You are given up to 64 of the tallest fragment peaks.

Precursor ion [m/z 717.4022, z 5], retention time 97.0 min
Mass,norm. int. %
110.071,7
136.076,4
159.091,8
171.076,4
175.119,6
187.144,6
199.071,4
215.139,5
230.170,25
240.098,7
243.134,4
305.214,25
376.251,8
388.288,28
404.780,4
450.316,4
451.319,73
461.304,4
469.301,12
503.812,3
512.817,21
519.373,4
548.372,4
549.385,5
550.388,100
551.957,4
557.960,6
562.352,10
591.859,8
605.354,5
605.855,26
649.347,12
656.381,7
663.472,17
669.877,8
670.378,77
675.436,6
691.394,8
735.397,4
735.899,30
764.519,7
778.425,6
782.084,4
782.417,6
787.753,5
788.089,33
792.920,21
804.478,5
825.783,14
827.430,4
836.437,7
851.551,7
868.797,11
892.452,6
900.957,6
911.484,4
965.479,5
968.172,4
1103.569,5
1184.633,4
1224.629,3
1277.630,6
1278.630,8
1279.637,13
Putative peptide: [TMTpro]-AK[TMTpro]ESWEMNSEEK[TMTpro]LEQSTIVK[TMTpro] - confident
Formula: C133[13C]28H264N30[15N]8O49S | Precursor error: -0.3 ppm | Explained intensity: 73% | Bond coverage: 19 of 19 | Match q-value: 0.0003 | Source protein: Peptidyl-prolyl cis-trans isomerase FKBP4 (FKBP4, Q02790) | Species: Homo sapiens | Order not shown by the fragments: none
Matched peaks:
- y2, 550.39
- b6++, 670.38
- y1, 451.32
- b12+++, 788.09
- b7++, 735.90
- b5++, 605.86
- intact tag, 305.21
- b8++, 792.92
- b4++, 512.82
- y3, 663.47
- b13+++, 825.78
- b3++, 469.30
- b14+++, 868.80
- K[TMTpro]E internal, 562.35
- W immonium, 159.09
- b1, 376.25
- EEK[TMTpro] internal, 691.39
- y5, 851.55
- b9++, 836.44
- y4, 764.52
- EK[TMTpro]L internal, 675.44
- b10++, 900.96
- TI-CO internal, 187.14
- SEEK[TMTpro] internal, 778.43
- b10-NH3++, 892.45
- b11++, 965.48
- EEK[TMTpro]L internal, 804.48
- TI internal, 215.14
- b9-H2O++, 827.43
- b2++, 404.78
- b15+++, 911.48
- LE internal, 243.13
- b4-H2O++, 503.81

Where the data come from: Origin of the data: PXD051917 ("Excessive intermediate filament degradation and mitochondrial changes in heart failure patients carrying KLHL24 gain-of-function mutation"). The specimen is from Homo sapiens. Protease used: trypsin. The instrument was Orbitrap Exploris 480, and the fragmentation method was HCD.